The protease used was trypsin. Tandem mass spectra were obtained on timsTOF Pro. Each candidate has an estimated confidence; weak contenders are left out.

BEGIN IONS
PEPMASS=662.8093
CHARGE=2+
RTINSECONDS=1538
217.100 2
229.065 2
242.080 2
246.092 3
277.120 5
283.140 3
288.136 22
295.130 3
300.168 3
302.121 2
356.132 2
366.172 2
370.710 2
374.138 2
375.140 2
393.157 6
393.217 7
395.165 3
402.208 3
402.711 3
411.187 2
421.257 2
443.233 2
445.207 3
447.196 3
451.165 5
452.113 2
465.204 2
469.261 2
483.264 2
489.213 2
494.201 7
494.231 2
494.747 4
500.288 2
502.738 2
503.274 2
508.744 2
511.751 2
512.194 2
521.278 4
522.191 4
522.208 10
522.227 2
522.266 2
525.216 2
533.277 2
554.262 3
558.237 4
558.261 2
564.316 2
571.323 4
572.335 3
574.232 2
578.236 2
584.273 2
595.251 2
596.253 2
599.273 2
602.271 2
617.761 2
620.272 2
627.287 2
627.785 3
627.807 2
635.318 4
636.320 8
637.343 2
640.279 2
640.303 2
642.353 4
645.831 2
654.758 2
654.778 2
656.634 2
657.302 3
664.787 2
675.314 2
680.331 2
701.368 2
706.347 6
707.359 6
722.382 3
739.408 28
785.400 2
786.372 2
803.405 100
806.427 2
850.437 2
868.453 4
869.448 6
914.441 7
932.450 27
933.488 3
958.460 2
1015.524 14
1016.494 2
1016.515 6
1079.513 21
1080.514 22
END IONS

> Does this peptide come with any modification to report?
Yes. To report: propionamide on C2 and oxidation on M9.

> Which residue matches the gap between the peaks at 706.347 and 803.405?
gap=97.058; residue=proline (P); residue mass=97.053

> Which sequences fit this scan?
AC[+71.0371]FEPANQM[+15.9949]VK 99%

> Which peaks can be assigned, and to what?
y3 +M[+15.9949]VK = 393.217, y4 +Q = 521.278, y5 +N = 635.318, y6 +A = 706.347, y7 +P = 803.405, y7 2+ = 402.208, y8 +E = 932.450, y9 +F = 1079.513, y10 2+ +C[+71.0371] = 627.287, b2 +AC[+71.0371] = 246.092, b3 +F = 393.157, b4 +E = 522.208, y5-CH4SO = 571.323, y6-CH4SO = 642.353, y7-CH4SO = 739.408, y7-NH3 = 786.372, y8-CH4SO = 868.453, y8-H2O = 914.441, y9-CH4SO = 1015.524, FE internal = 277.120, PAN internal = 283.140, FEPA internal = 445.207, C[+71.0371]FE internal = 451.165, NQM[+15.9949]V internal = 489.213, PANQM[+15.9949] internal = 558.237, PANQM[+15.9949]V internal = 657.302, y7 2+ M+1 = 402.711, y9 M+1 = 1080.514

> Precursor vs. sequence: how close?
The theoretical value, m/z 662.8048, yields a relative error of +6.7 ppm.